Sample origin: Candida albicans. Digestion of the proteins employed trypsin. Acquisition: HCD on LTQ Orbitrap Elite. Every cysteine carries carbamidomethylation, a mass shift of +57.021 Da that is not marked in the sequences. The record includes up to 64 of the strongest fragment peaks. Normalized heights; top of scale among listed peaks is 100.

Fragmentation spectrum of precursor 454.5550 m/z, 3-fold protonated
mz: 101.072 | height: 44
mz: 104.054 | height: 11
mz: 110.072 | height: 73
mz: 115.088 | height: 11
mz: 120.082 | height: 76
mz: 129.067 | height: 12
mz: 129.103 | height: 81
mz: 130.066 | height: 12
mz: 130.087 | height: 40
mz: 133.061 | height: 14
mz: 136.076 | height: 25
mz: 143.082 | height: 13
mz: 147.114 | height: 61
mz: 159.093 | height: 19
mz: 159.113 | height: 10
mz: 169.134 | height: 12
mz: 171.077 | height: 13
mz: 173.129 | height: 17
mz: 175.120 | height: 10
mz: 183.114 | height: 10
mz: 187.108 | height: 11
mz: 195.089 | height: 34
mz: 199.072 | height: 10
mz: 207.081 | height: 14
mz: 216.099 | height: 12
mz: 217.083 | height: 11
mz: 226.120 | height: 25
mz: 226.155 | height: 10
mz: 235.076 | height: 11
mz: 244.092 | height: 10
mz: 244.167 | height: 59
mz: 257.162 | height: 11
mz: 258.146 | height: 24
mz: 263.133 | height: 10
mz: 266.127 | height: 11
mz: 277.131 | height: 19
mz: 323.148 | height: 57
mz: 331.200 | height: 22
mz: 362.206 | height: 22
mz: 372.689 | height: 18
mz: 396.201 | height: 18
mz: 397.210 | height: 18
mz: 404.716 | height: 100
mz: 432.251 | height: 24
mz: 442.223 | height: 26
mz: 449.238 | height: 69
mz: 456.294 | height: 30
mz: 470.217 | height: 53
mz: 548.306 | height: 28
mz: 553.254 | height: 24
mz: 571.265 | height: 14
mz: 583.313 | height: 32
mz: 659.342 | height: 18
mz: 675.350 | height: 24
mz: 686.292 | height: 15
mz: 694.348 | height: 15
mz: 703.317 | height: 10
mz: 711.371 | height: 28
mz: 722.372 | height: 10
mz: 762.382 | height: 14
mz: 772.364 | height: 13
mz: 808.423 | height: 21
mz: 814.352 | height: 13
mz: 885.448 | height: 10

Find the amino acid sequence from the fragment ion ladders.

The precursor is at m/z 454.5550, its charge is 3+, and its neutral mass is 1360.643 Da.

The y ladder begins at 19.018 (water plus a proton) and is read from the C-terminus:
y1 147.114: +128.096 = K
y3 362.206: +215.092 = a gap that fits N + T, or Q + S (order open)
y4 449.238: +87.032 = S
y5 548.306: +99.068 = V
The whole peptide (MH+) lies 813.34 above the last y ion, matching a stretch that the mass alone does not identify

In the b series, reading runs from the N-terminus and begins at a proton (1.007):
b2 195.089: +194.082 = a gap that fits G + H (order open)
b3 266.127: +71.038 = A
b4 323.148: +57.021 = G
b5 470.217: +147.069 = F
b6 571.265: +101.048 = T
b7 686.292: +115.027 = D
b8 814.352: +128.060 = Q

That gives <gap 194.082>AGFTDQVS<gap 215.092>K; these steps do not settle the rest.

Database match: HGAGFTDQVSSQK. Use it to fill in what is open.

194.082 = HG (calculated 194.080)
215.092 = SQ (calculated 215.091)
Total: 1360.637 Da calculated, 1360.643 Da from the precursor.

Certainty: 0.99
Fragment assignments: 101.072: imm. Q, 110.072: imm. H, 120.082: imm. F, 129.067: int. GA, 129.103: y1-H2O+, 130.087: y1-NH3+, 147.114: y1+, 159.113: int. VS-CO, 187.108: int. VS, 195.089: b2+, 199.072: int. TD-H2O, 216.099: int. SQ, 217.083: int. TD, 244.092: int. DQ, 257.162: y2-H2O+, 258.146: y2-NH3+, 266.127: b3+, 277.131: b6-H2O++, 323.148: b4+, 362.206: y3+, 396.201: y7++, 442.223: a5+, 449.238: y4+, 470.217: b5+, 548.306: y5+, 553.254: b6-H2O+, 571.265: b6+, 659.342: y6-NH3+, 686.292: b7+, 814.352: b8+